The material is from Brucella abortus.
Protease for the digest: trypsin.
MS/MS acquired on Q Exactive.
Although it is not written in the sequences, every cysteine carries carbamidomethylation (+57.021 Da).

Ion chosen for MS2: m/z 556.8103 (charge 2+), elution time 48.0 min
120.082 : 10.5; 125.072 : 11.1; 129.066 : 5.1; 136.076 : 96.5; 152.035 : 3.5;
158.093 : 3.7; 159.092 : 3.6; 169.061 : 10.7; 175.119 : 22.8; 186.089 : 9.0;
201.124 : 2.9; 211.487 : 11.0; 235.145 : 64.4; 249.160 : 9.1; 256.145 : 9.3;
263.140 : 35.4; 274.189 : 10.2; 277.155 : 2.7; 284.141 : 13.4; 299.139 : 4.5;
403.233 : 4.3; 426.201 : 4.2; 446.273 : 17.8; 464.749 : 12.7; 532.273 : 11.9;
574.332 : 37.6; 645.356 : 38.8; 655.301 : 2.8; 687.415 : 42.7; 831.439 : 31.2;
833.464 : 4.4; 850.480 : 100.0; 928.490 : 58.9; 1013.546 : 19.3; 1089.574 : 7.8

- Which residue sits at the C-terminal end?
  Arginine (R)

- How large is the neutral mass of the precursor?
  1111.606 Da, found by subtracting 1.00728 from the m/z and multiplying the difference by 2.

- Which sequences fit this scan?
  {"VYYLQSALR": 0.99}

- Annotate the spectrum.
  y1 175.119
y4 446.273
y5 574.332
y6 687.415
y7 850.480
y8 1013.546
b2 263.140
b3 426.201
y1-NH3 158.093
a2 235.145
internal-YL-CO 249.160
internal-YL 277.155
imm. Y 136.076
Probably mixed in: GQPWLEEVR (2+, m/z 557.29): b2 186.089, y2 274.189, y3 403.233, y4 532.273, y5 645.356, y6 831.439, y7 928.490